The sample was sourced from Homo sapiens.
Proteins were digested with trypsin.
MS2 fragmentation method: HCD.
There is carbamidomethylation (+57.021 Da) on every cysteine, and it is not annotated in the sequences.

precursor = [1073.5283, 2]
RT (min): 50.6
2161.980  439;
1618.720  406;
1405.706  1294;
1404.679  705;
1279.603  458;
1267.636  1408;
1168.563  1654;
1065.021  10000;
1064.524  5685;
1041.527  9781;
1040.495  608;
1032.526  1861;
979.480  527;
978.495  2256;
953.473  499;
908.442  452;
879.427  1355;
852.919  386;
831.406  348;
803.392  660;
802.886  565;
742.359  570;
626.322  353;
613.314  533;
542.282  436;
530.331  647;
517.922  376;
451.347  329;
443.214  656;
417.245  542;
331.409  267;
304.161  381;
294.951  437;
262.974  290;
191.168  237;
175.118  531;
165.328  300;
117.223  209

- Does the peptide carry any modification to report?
  Yes, it bears oxidation on M12.

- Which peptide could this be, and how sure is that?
  ELAEVAEHVQYM[+15.9949]AELIER
Match confidence: 0.99

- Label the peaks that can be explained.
  y1+ = 175.12, y2+ = 304.16, y3+ = 417.25, b4+ = 443.21, y4+ = 530.33, b5+ = 542.28, b6+ = 613.31, b7+ = 742.36, y13++ = 802.89, y13++ M+1 = 803.39, b8+ = 879.43, y15-NH3++ = 908.44, b9+ = 978.50, y8+ = 1040.50, parent-CH4SO++ = 1041.53, parent-H2O++ = 1064.52, parent-NH3++ = 1065.02, y9+ = 1168.56, y10+ = 1267.64, y11+ = 1404.68

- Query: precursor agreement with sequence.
  The computed m/z is 1073.5279; the error is therefore +0.4 ppm.

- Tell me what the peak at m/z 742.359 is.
  m/z 742.359 is assigned as b7+, that is, the first 7 residues (ELAEVAE), charge 1+.